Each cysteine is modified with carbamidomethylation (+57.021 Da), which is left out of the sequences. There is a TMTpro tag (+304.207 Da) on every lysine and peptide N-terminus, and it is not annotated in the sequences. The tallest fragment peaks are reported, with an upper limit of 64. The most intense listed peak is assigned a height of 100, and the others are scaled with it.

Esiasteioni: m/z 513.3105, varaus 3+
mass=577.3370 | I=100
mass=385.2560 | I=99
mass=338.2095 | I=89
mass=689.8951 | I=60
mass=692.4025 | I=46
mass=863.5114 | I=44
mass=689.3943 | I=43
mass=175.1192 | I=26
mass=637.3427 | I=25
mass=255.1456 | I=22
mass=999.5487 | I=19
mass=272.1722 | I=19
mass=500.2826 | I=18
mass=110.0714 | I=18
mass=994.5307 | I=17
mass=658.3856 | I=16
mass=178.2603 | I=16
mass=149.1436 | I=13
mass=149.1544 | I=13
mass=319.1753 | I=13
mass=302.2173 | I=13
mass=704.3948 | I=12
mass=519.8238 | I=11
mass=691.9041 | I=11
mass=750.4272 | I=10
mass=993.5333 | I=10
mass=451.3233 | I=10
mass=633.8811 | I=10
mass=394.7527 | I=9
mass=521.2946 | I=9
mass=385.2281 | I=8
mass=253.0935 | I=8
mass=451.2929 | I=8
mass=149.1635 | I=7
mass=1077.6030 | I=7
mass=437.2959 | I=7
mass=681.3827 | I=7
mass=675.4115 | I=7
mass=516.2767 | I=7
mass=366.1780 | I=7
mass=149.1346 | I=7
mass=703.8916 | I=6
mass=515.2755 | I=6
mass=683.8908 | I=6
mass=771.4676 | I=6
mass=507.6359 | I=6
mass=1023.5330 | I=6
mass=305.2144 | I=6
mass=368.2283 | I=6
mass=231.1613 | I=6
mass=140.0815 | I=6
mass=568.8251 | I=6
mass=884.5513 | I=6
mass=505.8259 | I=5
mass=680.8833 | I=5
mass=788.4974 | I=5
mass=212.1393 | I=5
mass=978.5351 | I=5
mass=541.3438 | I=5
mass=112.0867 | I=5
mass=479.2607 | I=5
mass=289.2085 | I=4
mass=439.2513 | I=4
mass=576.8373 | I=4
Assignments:
Imm-H	110.0714
Imm-R-NH3	112.0867
y1	175.1192
b1 2+	231.1613
internal HD	253.0935
y2-NH3	255.1456
y2	272.1722
tag ion	305.2144
y5 2+	319.1753
b3 2+	338.2095
internal IHD	366.1780
y3-NH3	368.2283
y3	385.2560
b4 2+	394.7527
b5 2+	451.2929
internal DLIH	479.2607
y4	500.2826
precursor-NH3 3+	507.6359
b6 2+	519.8238
b7-NH3 2+	568.8251
b7 2+	577.3370
b8 2+	633.8811
y5	637.3427
b3-NH3	658.3856
b3	675.4115
y6	750.4272
b4-NH3	771.4676
b4	788.4974
y7	863.5114
b5-NH3	884.5513
y8	978.5351
y9	1077.6030
Proposed sequence: RVDLIHDLPR (confident)
Mods: only the fixed ones
Formula: C62[13C]7H117N19[15N]2O18
Mass error: +2.3 ppm
Backbone bonds with an ion: 9 of 9
From protein: Titin (Ttn, A2ASS6)
Residues: 19743-19752
Measured neutral mass: 1536.910 Da

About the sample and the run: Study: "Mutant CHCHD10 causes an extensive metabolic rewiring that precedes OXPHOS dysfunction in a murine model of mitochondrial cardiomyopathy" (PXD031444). Source species: Mus musculus. Conditions of this sample: material: heart. Digestion: trypsin. Instrument: Orbitrap Fusion Lumos (fragmentation by HCD).